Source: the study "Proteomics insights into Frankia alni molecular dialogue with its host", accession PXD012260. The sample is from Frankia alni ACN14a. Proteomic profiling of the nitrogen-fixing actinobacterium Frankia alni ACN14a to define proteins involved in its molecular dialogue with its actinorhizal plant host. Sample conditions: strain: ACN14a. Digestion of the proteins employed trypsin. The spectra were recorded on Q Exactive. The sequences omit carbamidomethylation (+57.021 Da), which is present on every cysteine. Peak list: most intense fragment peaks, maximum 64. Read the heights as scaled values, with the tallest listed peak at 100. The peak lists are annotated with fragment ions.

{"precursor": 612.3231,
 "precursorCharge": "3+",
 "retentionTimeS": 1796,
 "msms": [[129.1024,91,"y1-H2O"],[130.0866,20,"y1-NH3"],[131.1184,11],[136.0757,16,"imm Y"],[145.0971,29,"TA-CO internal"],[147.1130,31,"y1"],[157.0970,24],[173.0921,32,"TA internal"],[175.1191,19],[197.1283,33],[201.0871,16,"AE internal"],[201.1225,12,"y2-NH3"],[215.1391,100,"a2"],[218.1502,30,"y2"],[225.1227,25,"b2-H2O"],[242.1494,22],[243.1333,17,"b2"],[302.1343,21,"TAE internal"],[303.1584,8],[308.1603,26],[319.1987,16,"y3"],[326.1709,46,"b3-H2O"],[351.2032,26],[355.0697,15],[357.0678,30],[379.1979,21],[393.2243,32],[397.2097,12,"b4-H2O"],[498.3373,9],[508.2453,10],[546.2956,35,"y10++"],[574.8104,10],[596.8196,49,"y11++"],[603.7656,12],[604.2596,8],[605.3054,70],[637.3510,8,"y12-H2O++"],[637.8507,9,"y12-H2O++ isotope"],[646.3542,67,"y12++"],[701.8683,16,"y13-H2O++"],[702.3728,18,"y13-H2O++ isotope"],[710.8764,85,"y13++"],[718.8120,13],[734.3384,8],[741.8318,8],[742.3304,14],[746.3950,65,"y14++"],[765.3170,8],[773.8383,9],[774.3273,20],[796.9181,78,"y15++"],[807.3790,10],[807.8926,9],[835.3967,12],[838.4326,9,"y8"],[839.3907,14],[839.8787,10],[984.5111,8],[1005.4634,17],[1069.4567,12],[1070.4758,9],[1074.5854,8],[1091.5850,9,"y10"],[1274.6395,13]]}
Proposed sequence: ELTAEVTPRPATSYTAK
How sure: 99%
Formula: C80H131N21O28 | Error: +0.1 ppm | Bond coverage: 10 of 16 | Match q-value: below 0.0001 | Taxon: Frankia alni
Probable co-eluting peptide: GVLQTEHSM(+15.99)TEPDAFR (3+, m/z 611.95): b2 157.0970, y1 175.1191, y3 393.2243, y5 605.3054, y7 835.3967, y9 1069.4567